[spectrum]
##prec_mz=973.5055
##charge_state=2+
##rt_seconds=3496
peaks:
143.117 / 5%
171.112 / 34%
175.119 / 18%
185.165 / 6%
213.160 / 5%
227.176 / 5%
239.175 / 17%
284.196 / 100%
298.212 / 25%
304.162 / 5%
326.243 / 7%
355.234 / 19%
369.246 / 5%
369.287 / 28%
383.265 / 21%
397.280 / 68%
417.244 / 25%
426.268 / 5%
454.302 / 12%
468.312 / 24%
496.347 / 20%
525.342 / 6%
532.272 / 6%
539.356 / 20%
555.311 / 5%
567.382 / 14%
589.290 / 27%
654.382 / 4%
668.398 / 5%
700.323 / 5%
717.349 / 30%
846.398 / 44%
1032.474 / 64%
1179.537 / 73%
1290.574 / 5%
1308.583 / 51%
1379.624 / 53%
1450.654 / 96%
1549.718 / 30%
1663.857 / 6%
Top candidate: VALLVAAEFWEQGDLER
Estimated confidence: secure, 99%
Mods: none
Precursor mass error: +1.0 ppm
Cleavages seen: 15 of 16
Neutral mass: 1944.996 Da
Matched peaks:
m/z 175.12: y1 +R
m/z 304.16: y2 +E
m/z 417.24: y3 +L
m/z 532.27: y4 +D
m/z 589.29: y5 +G
m/z 717.35: y6 +Q
m/z 846.40: y7 +E
m/z 1032.47: y8 +W
m/z 1179.54: y9 +F
m/z 1308.58: y10 +E
m/z 1379.62: y11 +A
m/z 1450.65: y12 +A
m/z 1549.72: y13 +V
m/z 171.11: b2 +VA
m/z 284.20: b3 +L
m/z 397.28: b4 +L
m/z 496.35: b5 +V
m/z 567.38: b6 +A
m/z 700.32: y6-17
m/z 1290.57: y10-18
m/z 143.12: a2
m/z 369.29: a4
m/z 185.17: internal LV-28
m/z 213.16: internal LV
m/z 227.18: internal LL
m/z 298.21: internal ALL
m/z 326.24: internal LLV
m/z 355.23: internal LVAA

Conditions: Origin (species): Homo sapiens. Note that fragmentation was by HCD.